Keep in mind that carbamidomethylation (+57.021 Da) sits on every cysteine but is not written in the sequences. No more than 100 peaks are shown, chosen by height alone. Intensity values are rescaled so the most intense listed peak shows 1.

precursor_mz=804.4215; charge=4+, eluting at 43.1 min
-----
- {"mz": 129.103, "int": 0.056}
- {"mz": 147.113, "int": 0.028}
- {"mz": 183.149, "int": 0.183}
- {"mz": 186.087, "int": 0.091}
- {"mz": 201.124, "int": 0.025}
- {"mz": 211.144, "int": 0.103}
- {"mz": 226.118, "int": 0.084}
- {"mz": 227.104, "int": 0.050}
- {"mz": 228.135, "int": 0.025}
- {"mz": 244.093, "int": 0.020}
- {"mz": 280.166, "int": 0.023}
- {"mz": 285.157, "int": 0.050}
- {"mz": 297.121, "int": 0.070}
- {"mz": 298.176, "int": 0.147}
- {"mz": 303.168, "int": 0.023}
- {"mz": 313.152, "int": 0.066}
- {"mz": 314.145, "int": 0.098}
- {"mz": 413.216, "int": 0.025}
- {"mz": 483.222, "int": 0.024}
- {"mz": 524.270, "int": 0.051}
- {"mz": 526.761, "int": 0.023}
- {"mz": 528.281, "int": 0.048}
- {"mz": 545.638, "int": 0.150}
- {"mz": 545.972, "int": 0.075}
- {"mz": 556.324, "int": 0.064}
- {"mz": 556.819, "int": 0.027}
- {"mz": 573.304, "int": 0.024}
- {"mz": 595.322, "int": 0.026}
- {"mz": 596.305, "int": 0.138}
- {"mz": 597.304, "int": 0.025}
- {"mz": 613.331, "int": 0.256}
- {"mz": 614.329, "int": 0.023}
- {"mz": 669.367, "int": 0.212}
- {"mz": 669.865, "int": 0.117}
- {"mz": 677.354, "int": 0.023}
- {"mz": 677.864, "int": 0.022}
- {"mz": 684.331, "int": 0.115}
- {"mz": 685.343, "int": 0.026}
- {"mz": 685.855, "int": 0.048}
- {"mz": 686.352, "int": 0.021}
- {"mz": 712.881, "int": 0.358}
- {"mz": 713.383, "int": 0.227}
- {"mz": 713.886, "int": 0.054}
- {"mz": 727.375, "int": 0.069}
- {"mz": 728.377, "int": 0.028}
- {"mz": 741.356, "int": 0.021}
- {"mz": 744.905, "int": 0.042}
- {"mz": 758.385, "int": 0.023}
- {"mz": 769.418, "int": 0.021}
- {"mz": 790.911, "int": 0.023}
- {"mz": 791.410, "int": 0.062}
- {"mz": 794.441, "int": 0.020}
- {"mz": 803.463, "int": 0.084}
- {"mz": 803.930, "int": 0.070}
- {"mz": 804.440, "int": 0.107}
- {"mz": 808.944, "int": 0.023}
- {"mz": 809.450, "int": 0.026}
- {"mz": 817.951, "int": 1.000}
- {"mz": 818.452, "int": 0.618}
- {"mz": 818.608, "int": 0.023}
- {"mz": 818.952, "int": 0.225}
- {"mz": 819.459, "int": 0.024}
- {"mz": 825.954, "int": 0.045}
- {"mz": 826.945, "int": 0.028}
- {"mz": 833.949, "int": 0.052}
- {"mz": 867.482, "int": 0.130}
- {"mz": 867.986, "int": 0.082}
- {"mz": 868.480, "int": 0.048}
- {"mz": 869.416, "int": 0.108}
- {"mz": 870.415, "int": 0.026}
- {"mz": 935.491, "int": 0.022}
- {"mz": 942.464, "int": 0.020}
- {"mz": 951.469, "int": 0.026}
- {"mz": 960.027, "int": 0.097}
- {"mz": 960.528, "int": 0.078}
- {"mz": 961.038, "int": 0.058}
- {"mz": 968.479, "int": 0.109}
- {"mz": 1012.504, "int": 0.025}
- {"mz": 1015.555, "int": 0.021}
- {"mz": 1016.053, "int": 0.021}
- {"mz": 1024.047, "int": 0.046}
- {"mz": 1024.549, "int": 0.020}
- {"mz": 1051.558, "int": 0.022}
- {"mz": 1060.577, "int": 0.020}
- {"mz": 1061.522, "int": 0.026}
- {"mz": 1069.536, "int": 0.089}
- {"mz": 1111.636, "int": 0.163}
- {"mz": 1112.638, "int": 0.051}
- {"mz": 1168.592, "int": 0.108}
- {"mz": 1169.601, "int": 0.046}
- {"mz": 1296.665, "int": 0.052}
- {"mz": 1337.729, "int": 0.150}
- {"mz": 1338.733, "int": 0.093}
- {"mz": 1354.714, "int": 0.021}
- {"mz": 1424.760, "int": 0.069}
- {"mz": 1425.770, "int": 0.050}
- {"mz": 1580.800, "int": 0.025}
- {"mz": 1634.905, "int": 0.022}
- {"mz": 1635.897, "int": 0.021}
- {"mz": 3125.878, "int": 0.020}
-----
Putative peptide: KENLQPQSSGVQGQVPISPEPLQRPEMLK [fairly high]
Modifications: none
Formula: C139H232N40O45S
Source protein: CUE domain-containing protein 2 (CUEDC2, Q9H467)
Residues: 93-121
Protein's organism: Homo sapiens
Order taken from the database: K1-Q5, P6-S9, P19-E20, P21-L28
Assignments: 129.103 y1-H2O, 147.113 y1, 183.149 internal PI-CO, 186.087 internal QG, 201.124 internal IS, 211.144 internal PI, 226.118 internal QP, 227.104 internal PE, 228.135 internal NL, 244.093 internal EN, 280.166 internal PIS-H2O, 285.157 internal GVQ, 298.176 internal PIS, 313.152 internal PQS, 314.145 internal QGQ, 413.216 internal VQGQ, 524.270 internal PISPE, 526.761 b10-NH3++, 545.638 y14+++, 545.972 y14+++ M+1, 556.324 y9++, 595.322 b5-H2O, 596.305 b5-NH3, 597.304 b5-NH3 M+1, 613.331 b5, 614.329 b5 M+1, 669.367 y11++, 669.865 y11++ M+1, 677.354 b13++, 712.881 y12++, 713.383 y12++ M+1, 713.886 y12++ M+2, 741.356 b14++, 769.418 y13++, 790.911 b15++, 808.944 y14-H2O++, 809.450 y14-NH3++, 817.951 y14++, 818.452 y14++ M+1, 818.952 y14++ M+2, 819.459 y14++ M+3, 867.482 y15++, 867.986 y15++ M+1, 868.480 y15++ M+2, 960.027 y17++, 960.528 y17++ M+1, 961.038 y17++ M+2, 1012.504 b9, 1015.555 y18-NH3++, 1016.053 y18-NH3++ M+1, 1024.047 y18++, 1024.549 y18++ M+1, 1069.536 b10, 1111.636 y9, 1112.638 y9 M+1, 1168.592 b11, 1169.601 b11 M+1, 1296.665 b12, 1337.729 y11, 1338.733 y11 M+1, 1424.760 y12, 1425.770 y12 M+1, 1580.800 b15, 1634.905 y14, 1635.897 y14 M+1

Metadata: Sample: Homo sapiens. Fragmentation was carried out by HCD.